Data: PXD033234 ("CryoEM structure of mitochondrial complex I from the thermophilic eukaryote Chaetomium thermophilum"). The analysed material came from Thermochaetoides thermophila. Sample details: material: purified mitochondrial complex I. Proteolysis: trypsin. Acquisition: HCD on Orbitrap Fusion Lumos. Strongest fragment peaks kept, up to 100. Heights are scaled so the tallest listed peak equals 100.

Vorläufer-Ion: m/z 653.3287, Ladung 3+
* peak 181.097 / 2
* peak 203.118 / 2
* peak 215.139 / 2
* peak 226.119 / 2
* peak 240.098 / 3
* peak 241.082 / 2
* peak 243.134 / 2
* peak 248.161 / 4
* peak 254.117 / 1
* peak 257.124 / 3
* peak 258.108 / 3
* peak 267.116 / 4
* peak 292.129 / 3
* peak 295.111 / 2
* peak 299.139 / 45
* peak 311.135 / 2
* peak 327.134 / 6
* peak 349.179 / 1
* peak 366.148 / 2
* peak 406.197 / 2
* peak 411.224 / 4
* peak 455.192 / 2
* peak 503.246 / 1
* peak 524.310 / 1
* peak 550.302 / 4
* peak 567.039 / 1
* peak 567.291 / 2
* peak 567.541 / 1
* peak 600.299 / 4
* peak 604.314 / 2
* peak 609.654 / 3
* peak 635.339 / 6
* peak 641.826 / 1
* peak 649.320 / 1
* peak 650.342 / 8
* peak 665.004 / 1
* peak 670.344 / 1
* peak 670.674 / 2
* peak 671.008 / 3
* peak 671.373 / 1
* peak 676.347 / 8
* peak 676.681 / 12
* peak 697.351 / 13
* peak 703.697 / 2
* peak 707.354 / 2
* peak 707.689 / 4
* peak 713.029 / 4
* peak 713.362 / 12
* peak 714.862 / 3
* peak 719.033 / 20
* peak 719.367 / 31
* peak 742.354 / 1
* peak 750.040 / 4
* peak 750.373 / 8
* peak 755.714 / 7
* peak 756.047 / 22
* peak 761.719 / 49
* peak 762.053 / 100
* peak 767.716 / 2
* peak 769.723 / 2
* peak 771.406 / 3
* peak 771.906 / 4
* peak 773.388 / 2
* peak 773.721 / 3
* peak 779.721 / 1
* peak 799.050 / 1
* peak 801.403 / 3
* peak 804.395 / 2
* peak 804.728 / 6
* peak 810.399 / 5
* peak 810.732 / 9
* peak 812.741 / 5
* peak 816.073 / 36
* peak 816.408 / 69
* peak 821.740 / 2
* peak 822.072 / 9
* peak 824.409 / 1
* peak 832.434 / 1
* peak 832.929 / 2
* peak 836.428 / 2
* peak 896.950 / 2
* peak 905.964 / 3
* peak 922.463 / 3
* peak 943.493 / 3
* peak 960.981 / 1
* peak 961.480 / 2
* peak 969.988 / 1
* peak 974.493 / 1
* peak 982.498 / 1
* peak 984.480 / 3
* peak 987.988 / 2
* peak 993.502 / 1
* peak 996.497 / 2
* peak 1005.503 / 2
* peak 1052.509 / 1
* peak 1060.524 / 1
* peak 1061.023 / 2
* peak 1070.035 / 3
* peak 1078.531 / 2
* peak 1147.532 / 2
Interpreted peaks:
  406.197 y(4)
  503.246 y(5)
  600.299 y(6)
  697.351 y(7)
  349.179 y(7)^2
  922.463 y(9)
  993.502 y(10)
  832.434 y(17)^2
  905.964 y(18)^2
  604.314 y(18)^3
  295.111 b(2)
  366.148 b(3)
  836.428 b(8)
  567.291 b(11)^2
  719.367 b(14)-18^2
  267.116 a(2)
  832.929 y(17)^2 isotope
Ranking:
* M[Oxidation]FAGATKLEAPQPPPSGDK - 90%
Share of listed intensity explained: 12%; Cleavages seen: 11 of 18; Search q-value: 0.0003; Protein's organism: Chaetomium thermophilum